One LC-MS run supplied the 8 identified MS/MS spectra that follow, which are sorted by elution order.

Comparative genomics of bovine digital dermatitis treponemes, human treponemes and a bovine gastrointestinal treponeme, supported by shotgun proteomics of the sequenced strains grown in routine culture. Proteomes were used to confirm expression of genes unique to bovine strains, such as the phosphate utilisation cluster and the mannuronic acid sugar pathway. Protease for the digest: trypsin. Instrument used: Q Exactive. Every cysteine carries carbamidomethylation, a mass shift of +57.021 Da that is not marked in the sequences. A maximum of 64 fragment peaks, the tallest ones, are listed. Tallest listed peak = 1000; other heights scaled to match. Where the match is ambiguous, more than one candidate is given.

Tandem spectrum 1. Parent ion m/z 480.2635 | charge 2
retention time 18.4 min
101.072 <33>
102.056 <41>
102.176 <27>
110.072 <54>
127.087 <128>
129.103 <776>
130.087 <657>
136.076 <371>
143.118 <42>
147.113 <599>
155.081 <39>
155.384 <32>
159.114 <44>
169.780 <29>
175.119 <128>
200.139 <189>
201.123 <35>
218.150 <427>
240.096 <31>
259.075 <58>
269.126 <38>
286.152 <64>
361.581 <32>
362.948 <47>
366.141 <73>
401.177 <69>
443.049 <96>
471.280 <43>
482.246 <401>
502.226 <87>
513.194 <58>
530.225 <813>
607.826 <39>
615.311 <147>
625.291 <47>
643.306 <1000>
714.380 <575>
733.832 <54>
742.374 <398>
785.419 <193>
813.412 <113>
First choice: ERDELVAK
Match confidence: 0.99
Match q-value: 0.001
From protein: Peptide deformylase (def, A0AA87NKQ4)
Position in protein: 147-154
Neutral mass: 958.512 Da
Fragment ions:
101.072 <33> [none]
102.056 <41> [a1]
102.176 <27> [none]
110.072 <54> [none]
127.087 <128> [none]
129.103 <776> [y1-H2O]
130.087 <657> [y1-NH3]
136.076 <371> [none]
143.118 <42> [none]
147.113 <599> [y1]
155.081 <39> [none]
155.384 <32> [none]
159.114 <44> [none]
169.780 <29> [none]
175.119 <128> [none]
200.139 <189> [y2-H2O]
201.123 <35> [y2-NH3]
218.150 <427> [y2]
240.096 <31> [none]
259.075 <58> [none]
269.126 <38> [b2-NH3]
286.152 <64> [b2]
361.581 <32> [none]
362.948 <47> [none]
366.141 <73> [none]
401.177 <69> [b3]
443.049 <96> [none]
471.280 <43> [none]
482.246 <401> [none]
502.226 <87> [a4]
513.194 <58> [b4-NH3]
530.225 <813> [b4]
607.826 <39> [none]
615.311 <147> [a5]
625.291 <47> [b5-H2O]
643.306 <1000> [b5]
714.380 <575> [a6]
733.832 <54> [none]
742.374 <398> [b6]
785.419 <193> [a7]
813.412 <113> [b7]

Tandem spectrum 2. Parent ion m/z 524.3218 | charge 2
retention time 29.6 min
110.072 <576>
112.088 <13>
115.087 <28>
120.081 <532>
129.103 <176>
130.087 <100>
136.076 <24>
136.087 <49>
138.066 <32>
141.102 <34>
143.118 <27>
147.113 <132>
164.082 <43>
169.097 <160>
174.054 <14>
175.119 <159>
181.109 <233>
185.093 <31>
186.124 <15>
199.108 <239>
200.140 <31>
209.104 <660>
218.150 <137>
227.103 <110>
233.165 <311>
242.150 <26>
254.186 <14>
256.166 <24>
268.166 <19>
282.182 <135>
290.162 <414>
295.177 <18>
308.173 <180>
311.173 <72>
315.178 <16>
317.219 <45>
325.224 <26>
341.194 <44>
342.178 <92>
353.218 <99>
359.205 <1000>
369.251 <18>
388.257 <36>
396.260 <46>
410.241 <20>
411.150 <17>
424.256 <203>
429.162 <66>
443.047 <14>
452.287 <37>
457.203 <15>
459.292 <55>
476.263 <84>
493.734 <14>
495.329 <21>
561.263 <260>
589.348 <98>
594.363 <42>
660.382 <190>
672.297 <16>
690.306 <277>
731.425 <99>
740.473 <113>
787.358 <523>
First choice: HAVPAIAAVAK
Match confidence: 0.99
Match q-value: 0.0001
From protein: Glycine/betaine/sarcosine/D-proline reductase family selenoprotein B (HMPREF9195_00486, A0AA87TFR0)
Position in protein: 143-153
Neutral mass: 1046.629 Da
Fragment ions:
110.072 <576> [imm H]
112.088 <13> [none]
115.087 <28> [none]
120.081 <532> [none]
129.103 <176> [y1-H2O]
130.087 <100> [y1-NH3]
136.076 <24> [none]
136.087 <49> [none]
138.066 <32> [none]
141.102 <34> [none]
143.118 <27> [none]
147.113 <132> [y1]
164.082 <43> [none]
169.097 <160> [none]
174.054 <14> [none]
175.119 <159> [none]
181.109 <233> [a2]
185.093 <31> [none]
186.124 <15> [none]
199.108 <239> [none]
200.140 <31> [y2-H2O]
209.104 <660> [b2]
218.150 <137> [y2]
227.103 <110> [none]
233.165 <311> [none]
242.150 <26> [internal AAV]
254.186 <14> [none]
256.166 <24> [internal AIA]
268.166 <19> [internal AVP]
282.182 <135> [internal PAI]
290.162 <414> [b3-H2O]
295.177 <18> [b6(2+)]
308.173 <180> [b3]
311.173 <72> [none]
315.178 <16> [none]
317.219 <45> [y3]
325.224 <26> [none]
341.194 <44> [none]
342.178 <92> [none]
353.218 <99> [internal PAIA]
359.205 <1000> [none]
369.251 <18> [none]
388.257 <36> [y4]
396.260 <46> [none]
410.241 <20> [none]
411.150 <17> [none]
424.256 <203> [internal PAIAA]
429.162 <66> [none]
443.047 <14> [none]
452.287 <37> [none]
457.203 <15> [none]
459.292 <55> [y5]
476.263 <84> [b5]
493.734 <14> [none]
495.329 <21> [none]
561.263 <260> [none]
589.348 <98> [b6]
594.363 <42> [none]
660.382 <190> [b7]
672.297 <16> [none]
690.306 <277> [none]
731.425 <99> [b8]
740.473 <113> [y8]
787.358 <523> [none]
Probable co-eluting peptide: FIPESDPSR (2+, m/z 524.26): y1 175.119, y3 359.205, y5 561.263, y6 690.306, y7 787.358

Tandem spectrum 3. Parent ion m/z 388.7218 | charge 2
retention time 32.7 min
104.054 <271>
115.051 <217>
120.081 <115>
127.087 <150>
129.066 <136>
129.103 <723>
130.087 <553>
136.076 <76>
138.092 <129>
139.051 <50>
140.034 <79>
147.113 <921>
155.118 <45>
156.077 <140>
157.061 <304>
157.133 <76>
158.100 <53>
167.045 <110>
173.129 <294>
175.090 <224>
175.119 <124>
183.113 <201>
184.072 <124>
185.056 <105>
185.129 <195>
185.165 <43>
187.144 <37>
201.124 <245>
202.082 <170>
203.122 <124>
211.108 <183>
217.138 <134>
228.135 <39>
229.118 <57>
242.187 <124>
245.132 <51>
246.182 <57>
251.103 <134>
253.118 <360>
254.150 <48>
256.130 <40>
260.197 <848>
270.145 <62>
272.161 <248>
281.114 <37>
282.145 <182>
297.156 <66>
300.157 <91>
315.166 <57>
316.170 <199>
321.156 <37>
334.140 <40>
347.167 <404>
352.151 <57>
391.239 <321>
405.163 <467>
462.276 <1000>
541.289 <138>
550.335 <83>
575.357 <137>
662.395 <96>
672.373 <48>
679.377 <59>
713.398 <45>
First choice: NSIAMLK
Match confidence: 0.99
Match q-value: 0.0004
From protein: Histidine kinase/HSP90-like ATPase domain-containing protein (HMPREF9195_01938, A0AA87TG24)
Position in protein: 161-167
Neutral mass: 775.429 Da
Fragment ions:
104.054 <271> [imm M]
115.051 <217> [none]
120.081 <115> [none]
127.087 <150> [none]
129.066 <136> [none]
129.103 <723> [y1-H2O]
130.087 <553> [y1-NH3]
136.076 <76> [none]
138.092 <129> [none]
139.051 <50> [none]
140.034 <79> [none]
147.113 <921> [y1]
155.118 <45> [none]
156.077 <140> [none]
157.061 <304> [none]
157.133 <76> [none]
158.100 <53> [none]
167.045 <110> [none]
173.129 <294> [none]
175.090 <224> [none]
175.119 <124> [none]
183.113 <201> [none]
184.072 <124> [b2-H2O]
185.056 <105> [b2-NH3]
185.129 <195> [none]
185.165 <43> [none]
187.144 <37> [none]
201.124 <245> [none]
202.082 <170> [b2]
203.122 <124> [none]
211.108 <183> [none]
217.138 <134> [none]
228.135 <39> [none]
229.118 <57> [none]
242.187 <124> [y2-H2O]
245.132 <51> [none]
246.182 <57> [none]
251.103 <134> [none]
253.118 <360> [none]
254.150 <48> [internal SIA-H2O]
256.130 <40> [none]
260.197 <848> [y2]
270.145 <62> [none]
272.161 <248> [internal SIA]
281.114 <37> [none]
282.145 <182> [none]
297.156 <66> [b3-H2O]
300.157 <91> [none]
315.166 <57> [b3]
316.170 <199> [internal IAM]
321.156 <37> [none]
334.140 <40> [none]
347.167 <404> [none]
352.151 <57> [none]
391.239 <321> [y3]
405.163 <467> [none]
462.276 <1000> [y4]
541.289 <138> [none]
550.335 <83> [none]
575.357 <137> [y5]
662.395 <96> [y6]
672.373 <48> [none]
679.377 <59> [none]
713.398 <45> [none]

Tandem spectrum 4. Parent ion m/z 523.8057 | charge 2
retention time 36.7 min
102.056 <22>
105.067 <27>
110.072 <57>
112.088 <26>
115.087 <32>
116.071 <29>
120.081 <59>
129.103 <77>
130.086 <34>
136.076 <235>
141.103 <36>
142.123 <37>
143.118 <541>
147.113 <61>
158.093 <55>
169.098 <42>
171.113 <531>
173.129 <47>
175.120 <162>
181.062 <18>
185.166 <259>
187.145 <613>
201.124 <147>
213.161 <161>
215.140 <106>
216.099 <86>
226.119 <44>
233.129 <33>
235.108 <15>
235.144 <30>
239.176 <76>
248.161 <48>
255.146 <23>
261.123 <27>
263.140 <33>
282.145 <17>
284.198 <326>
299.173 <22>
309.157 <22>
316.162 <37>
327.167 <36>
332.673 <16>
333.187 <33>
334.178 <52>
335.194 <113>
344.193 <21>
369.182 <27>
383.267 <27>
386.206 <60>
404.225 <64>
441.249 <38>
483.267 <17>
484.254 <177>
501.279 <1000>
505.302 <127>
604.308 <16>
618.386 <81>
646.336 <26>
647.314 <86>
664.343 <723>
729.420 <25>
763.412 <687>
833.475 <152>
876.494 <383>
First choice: AVIVYPAGTR
Match confidence: 0.99
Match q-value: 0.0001
From protein: Phospholipid/glycerol acyltransferase domain-containing protein (HMPREF9195_00819, A0AA87TFA3)
Position in protein: 179-188
Neutral mass: 1045.597 Da
Fragment ions:
102.056 <22> [none]
105.067 <27> [none]
110.072 <57> [none]
112.088 <26> [imm R-NH3]
115.087 <32> [none]
116.071 <29> [none]
120.081 <59> [none]
129.103 <77> [none]
130.086 <34> [none]
136.076 <235> [imm Y]
141.103 <36> [internal PA-CO]
142.123 <37> [none]
143.118 <541> [a2]
147.113 <61> [none]
158.093 <55> [y1-NH3]
169.098 <42> [internal PA]
171.113 <531> [b2]
173.129 <47> [none]
175.120 <162> [y1]
181.062 <18> [none]
185.166 <259> [internal VI-CO]
187.145 <613> [none]
201.124 <147> [none]
213.161 <161> [internal VI]
215.140 <106> [none]
216.099 <86> [none]
226.119 <44> [internal PAG]
233.129 <33> [internal YP-CO]
235.108 <15> [none]
235.144 <30> [internal VY-CO]
239.176 <76> [none]
248.161 <48> [none]
255.146 <23> [none]
261.123 <27> [internal YP]
263.140 <33> [internal VY]
282.145 <17> [none]
284.198 <326> [b3]
299.173 <22> [none]
309.157 <22> [none]
316.162 <37> [y3-NH3]
327.167 <36> [internal PAGT]
332.673 <16> [y6(2+)]
333.187 <33> [y3]
334.178 <52> [none]
335.194 <113> [none]
344.193 <21> [none]
369.182 <27> [none]
383.267 <27> [b4]
386.206 <60> [none]
404.225 <64> [y4]
441.249 <38> [none]
483.267 <17> [y5-H2O]
484.254 <177> [y5-NH3]
501.279 <1000> [y5]
505.302 <127> [none]
604.308 <16> [none]
618.386 <81> [none]
646.336 <26> [y6-H2O]
647.314 <86> [y6-NH3]
664.343 <723> [y6]
729.420 <25> [none]
763.412 <687> [y7]
833.475 <152> [none]
876.494 <383> [y8]

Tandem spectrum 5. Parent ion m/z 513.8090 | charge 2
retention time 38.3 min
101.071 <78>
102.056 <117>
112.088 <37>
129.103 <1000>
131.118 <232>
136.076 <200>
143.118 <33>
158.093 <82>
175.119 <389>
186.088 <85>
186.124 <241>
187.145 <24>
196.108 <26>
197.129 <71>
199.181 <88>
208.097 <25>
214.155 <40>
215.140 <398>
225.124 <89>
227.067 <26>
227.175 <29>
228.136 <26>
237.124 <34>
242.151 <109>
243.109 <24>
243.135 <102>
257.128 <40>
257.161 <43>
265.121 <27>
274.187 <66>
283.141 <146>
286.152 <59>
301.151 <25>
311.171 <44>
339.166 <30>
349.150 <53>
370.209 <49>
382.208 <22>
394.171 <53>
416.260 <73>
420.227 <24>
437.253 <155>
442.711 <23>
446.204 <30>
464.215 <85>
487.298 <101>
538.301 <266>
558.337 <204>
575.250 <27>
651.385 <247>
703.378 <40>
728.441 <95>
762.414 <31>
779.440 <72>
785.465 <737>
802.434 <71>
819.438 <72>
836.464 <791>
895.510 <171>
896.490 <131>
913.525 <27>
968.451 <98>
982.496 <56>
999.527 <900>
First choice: IQGGLAALQR
Match confidence: 0.99
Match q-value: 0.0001
From protein: FMN hydroxy acid dehydrogenase domain-containing protein (HMPREF9195_00029, A0AA87NNU8)
Position in protein: 102-111
Neutral mass: 1025.603 Da
Fragment ions:
101.071 <78> [imm Q]
102.056 <117> [none]
112.088 <37> [imm R-NH3]
129.103 <1000> [none]
131.118 <232> [none]
136.076 <200> [none]
143.118 <33> [none]
158.093 <82> [y1-NH3]
175.119 <389> [y1]
186.088 <85> [none]
186.124 <241> [none]
187.145 <24> [none]
196.108 <26> [none]
197.129 <71> [none]
199.181 <88> [none]
208.097 <25> [none]
214.155 <40> [a2]
215.140 <398> [none]
225.124 <89> [b2-NH3]
227.067 <26> [none]
227.175 <29> [none]
228.136 <26> [internal GGL]
237.124 <34> [none]
242.151 <109> [b2]
243.109 <24> [internal QGG]
243.135 <102> [none]
257.128 <40> [none]
257.161 <43> [none]
265.121 <27> [none]
274.187 <66> [none]
283.141 <146> [none]
286.152 <59> [y2-NH3]
301.151 <25> [none]
311.171 <44> [none]
339.166 <30> [b4-NH3]
349.150 <53> [none]
370.209 <49> [none]
382.208 <22> [none]
394.171 <53> [none]
416.260 <73> [y3]
420.227 <24> [none]
437.253 <155> [none]
442.711 <23> [none]
446.204 <30> [none]
464.215 <85> [none]
487.298 <101> [y4]
538.301 <266> [none]
558.337 <204> [y5]
575.250 <27> [none]
651.385 <247> [none]
703.378 <40> [none]
728.441 <95> [y7]
762.414 <31> [none]
779.440 <72> [none]
785.465 <737> [y8]
802.434 <71> [none]
819.438 <72> [none]
836.464 <791> [none]
895.510 <171> [none]
896.490 <131> [y9-NH3]
913.525 <27> [y9]
968.451 <98> [none]
982.496 <56> [none]
999.527 <900> [none]
Probable co-eluting peptide: LEDGKYGQLTYVR (3+, m/z 514.61): b2 243.135, y2 274.187, y3 437.253, y4 538.301, y5 651.385, y6 779.440, y7 836.464, y8 999.527

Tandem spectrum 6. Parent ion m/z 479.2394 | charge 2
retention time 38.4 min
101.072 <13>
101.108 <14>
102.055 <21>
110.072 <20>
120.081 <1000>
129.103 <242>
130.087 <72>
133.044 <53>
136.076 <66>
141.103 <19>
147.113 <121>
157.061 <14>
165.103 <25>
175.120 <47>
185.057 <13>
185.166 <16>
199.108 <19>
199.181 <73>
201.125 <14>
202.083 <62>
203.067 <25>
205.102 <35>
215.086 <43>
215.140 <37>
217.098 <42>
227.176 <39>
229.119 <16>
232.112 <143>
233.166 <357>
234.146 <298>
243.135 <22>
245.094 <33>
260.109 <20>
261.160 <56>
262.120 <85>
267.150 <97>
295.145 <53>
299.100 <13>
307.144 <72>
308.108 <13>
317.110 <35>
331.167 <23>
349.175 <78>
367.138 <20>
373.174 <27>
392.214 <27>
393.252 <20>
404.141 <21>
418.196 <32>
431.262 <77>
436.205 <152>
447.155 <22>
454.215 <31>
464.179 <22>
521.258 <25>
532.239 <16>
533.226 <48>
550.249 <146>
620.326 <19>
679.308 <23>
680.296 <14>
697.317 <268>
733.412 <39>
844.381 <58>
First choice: IFFNSDSK
Match confidence: 0.99
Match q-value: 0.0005
From protein: Arginine deiminase (arcA, A0AA87TEY8)
Position in protein: 247-254
Neutral mass: 956.464 Da
Fragment ions:
101.072 <13> [none]
101.108 <14> [imm K]
102.055 <21> [none]
110.072 <20> [none]
120.081 <1000> [imm F]
129.103 <242> [y1-H2O]
130.087 <72> [y1-NH3]
133.044 <53> [none]
136.076 <66> [none]
141.103 <19> [none]
147.113 <121> [y1]
157.061 <14> [none]
165.103 <25> [none]
175.120 <47> [none]
185.057 <13> [internal SD-H2O]
185.166 <16> [none]
199.108 <19> [none]
199.181 <73> [none]
201.125 <14> [none]
202.083 <62> [internal NS]
203.067 <25> [internal SD]
205.102 <35> [none]
215.086 <43> [none]
215.140 <37> [none]
217.098 <42> [none]
227.176 <39> [none]
229.119 <16> [none]
232.112 <143> [none]
233.166 <357> [a2]
234.146 <298> [y2]
243.135 <22> [none]
245.094 <33> [none]
260.109 <20> [none]
261.160 <56> [b2]
262.120 <85> [internal FN]
267.150 <97> [internal FF-CO]
295.145 <53> [internal FF]
299.100 <13> [internal NSD-H2O]
307.144 <72> [none]
308.108 <13> [none]
317.110 <35> [internal NSD]
331.167 <23> [none]
349.175 <78> [y3]
367.138 <20> [none]
373.174 <27> [none]
392.214 <27> [none]
393.252 <20> [none]
404.141 <21> [internal NSDS]
418.196 <32> [y4-H2O]
431.262 <77> [none]
436.205 <152> [y4]
447.155 <22> [none]
454.215 <31> [none]
464.179 <22> [internal FNSD]
521.258 <25> [none]
532.239 <16> [y5-H2O]
533.226 <48> [y5-NH3]
550.249 <146> [y5]
620.326 <19> [none]
679.308 <23> [y6-H2O]
680.296 <14> [y6-NH3]
697.317 <268> [y6]
733.412 <39> [none]
844.381 <58> [y7]

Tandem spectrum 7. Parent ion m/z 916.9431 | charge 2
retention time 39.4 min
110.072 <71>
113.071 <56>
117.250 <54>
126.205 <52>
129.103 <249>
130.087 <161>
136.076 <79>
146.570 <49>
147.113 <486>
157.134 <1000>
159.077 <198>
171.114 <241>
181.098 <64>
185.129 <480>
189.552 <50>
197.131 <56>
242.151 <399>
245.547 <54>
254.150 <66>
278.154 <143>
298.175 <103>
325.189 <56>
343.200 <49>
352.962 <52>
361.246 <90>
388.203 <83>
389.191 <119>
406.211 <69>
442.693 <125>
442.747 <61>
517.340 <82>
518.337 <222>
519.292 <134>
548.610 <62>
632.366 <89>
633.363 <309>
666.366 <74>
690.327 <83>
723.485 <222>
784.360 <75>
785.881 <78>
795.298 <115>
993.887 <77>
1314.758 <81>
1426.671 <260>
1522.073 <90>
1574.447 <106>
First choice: AIGTPTSM(ox)ECHIIQMK
Match confidence: 0.90
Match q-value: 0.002
From protein: Dipeptidase (HMPREF9195_00559, A0AA87NTU3)
Position in protein: 322-337
Neutral mass: 1831.872 Da
Fragment ions:
110.072 <71> [imm H]
113.071 <56> [none]
117.250 <54> [none]
126.205 <52> [none]
129.103 <249> [y1-H2O]
130.087 <161> [y1-NH3]
136.076 <79> [none]
146.570 <49> [none]
147.113 <486> [y1]
157.134 <1000> [a2]
159.077 <198> [internal GT]
171.114 <241> [internal IG]
181.098 <64> [none]
185.129 <480> [b2]
189.552 <50> [none]
197.131 <56> [none]
242.151 <399> [b3]
245.547 <54> [none]
254.150 <66> [none]
278.154 <143> [y2]
298.175 <103> [none]
325.189 <56> [b4-H2O]
343.200 <49> [b4]
352.962 <52> [none]
361.246 <90> [none]
388.203 <83> [y3-H2O]
389.191 <119> [y3-NH3]
406.211 <69> [y3]
442.693 <125> [none]
442.747 <61> [none]
517.340 <82> [none]
518.337 <222> [none]
519.292 <134> [y4]
548.610 <62> [none]
632.366 <89> [none]
633.363 <309> [none]
666.366 <74> [none]
690.327 <83> [none]
723.485 <222> [none]
784.360 <75> [none]
785.881 <78> [none]
795.298 <115> [none]
993.887 <77> [none]
1314.758 <81> [none]
1426.671 <260> [none]
1522.073 <90> [none]
1574.447 <106> [none]

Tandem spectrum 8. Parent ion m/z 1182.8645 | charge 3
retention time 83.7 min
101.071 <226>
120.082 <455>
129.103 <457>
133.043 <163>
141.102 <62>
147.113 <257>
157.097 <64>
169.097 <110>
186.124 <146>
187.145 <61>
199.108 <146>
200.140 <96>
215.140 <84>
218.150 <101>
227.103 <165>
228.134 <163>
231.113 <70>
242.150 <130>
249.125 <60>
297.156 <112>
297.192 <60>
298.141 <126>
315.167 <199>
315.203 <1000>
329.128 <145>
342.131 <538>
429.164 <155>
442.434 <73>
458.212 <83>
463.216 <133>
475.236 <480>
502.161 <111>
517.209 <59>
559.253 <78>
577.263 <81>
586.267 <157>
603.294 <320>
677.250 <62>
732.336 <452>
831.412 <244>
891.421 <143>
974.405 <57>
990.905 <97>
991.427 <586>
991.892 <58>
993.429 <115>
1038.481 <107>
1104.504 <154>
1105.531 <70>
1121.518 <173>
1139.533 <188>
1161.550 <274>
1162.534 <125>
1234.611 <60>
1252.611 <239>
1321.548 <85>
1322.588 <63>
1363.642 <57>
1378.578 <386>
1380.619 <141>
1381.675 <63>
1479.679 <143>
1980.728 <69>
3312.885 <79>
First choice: GKEFDNSLFTIQVSPEDCTGCGICVEQCPAK
Match confidence: 0.99
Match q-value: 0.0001
From protein: Pyruvate:ferredoxin (Flavodoxin) oxidoreductase (HMPREF9195_00206, A0AA87NRN2)
Position in protein: 735-765
Neutral mass: 3545.572 Da
Fragment ions:
101.071 <226> [imm Q]
120.082 <455> [imm F]
129.103 <457> [y1-H2O]
133.043 <163> [imm C(cam)]
141.102 <62> [none]
147.113 <257> [y1]
157.097 <64> [none]
169.097 <110> [b2-NH3]
186.124 <146> [b2]
187.145 <61> [internal TI-CO]
199.108 <146> [internal PE-CO]
200.140 <96> [y2-H2O]
215.140 <84> [internal TI]
218.150 <101> [y2]
227.103 <165> [internal PE]
228.134 <163> [internal QV]
231.113 <70> [internal FT-H2O]
242.150 <130> [internal IQ]
249.125 <60> [internal FT]
297.156 <112> [b3-H2O]
297.192 <60> [y3-H2O]
298.141 <126> [b3-NH3]
315.167 <199> [b3]
315.203 <1000> [y3]
329.128 <145> [internal CPA]
342.131 <538> [internal PED]
429.164 <155> [internal SPED]
442.434 <73> [none]
458.212 <83> [y4-NH3]
463.216 <133> [none]
475.236 <480> [y4]
502.161 <111> [internal PEDC]
517.209 <59> [internal CVEQ]
559.253 <78> [b5-H2O]
577.263 <81> [b5]
586.267 <157> [y5-NH3]
603.294 <320> [y5]
677.250 <62> [none]
732.336 <452> [y6]
831.412 <244> [y7]
891.421 <143> [b8]
974.405 <57> [y8-NH3]
990.905 <97> [y17(2+)]
991.427 <586> [y8]
991.892 <58> [none]
993.429 <115> [none]
1038.481 <107> [b9]
1104.504 <154> [y9]
1105.531 <70> [none]
1121.518 <173> [b10-H2O]
1139.533 <188> [b10]
1161.550 <274> [y10]
1162.534 <125> [none]
1234.611 <60> [b11-H2O]
1252.611 <239> [b11]
1321.548 <85> [y11]
1322.588 <63> [none]
1363.642 <57> [b12-NH3]
1378.578 <386> [y12]
1380.619 <141> [none]
1381.675 <63> [none]
1479.679 <143> [none]
1980.728 <69> [none]
3312.885 <79> [none]